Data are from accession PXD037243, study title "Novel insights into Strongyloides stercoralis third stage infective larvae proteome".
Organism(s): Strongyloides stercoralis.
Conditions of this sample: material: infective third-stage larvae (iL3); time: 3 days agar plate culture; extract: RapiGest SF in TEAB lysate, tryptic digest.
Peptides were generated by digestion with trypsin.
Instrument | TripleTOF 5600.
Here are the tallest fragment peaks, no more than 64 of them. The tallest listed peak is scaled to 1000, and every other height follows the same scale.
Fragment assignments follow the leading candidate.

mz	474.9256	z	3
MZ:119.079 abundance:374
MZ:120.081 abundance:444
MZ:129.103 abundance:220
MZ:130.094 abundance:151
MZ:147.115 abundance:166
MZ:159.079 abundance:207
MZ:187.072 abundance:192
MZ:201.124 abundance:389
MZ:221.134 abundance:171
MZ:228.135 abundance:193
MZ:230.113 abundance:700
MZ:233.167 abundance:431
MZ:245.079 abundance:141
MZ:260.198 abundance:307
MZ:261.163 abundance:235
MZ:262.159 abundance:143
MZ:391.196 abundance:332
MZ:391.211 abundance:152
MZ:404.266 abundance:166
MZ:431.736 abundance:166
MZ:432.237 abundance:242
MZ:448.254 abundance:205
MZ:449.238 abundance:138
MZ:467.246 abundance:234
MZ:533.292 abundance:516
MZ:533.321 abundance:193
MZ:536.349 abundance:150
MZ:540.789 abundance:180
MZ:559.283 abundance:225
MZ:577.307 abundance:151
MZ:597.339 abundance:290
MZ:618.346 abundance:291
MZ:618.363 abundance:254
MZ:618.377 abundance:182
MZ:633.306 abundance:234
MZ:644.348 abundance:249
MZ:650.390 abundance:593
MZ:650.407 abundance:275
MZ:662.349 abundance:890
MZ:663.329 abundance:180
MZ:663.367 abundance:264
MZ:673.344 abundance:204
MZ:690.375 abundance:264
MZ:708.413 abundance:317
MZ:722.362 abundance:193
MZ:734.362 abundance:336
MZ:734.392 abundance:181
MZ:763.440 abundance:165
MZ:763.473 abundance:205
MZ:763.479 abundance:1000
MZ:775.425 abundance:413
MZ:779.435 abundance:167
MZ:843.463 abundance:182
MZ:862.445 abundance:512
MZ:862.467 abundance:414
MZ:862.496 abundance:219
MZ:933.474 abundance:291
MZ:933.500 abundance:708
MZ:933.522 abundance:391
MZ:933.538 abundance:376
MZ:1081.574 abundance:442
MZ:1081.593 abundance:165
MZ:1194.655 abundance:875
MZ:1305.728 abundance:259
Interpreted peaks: 404.266 [y3] | 662.349 [y5] | 775.425 [y6] | 862.467 [y7] | 431.736 [y7^2] | 933.500 [y8] | 467.246 [y8^2] | 540.789 [y9^2] | 597.339 [y10^2] | 230.113 [b2] | 644.348 [y5-H2O] | 120.081 [immonium F]
Plausible peptides:
  TQLFASLEETKR 99%
PTMs: none
Intensity explained: 25%
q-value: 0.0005
Source protein: Myosin head (A0A0K0E2W2)
Position in protein: 1320-1331
Precursor neutral mass: 1421.755 Da
Residues whose order the peaks leave open: T1-Q2, T10-R12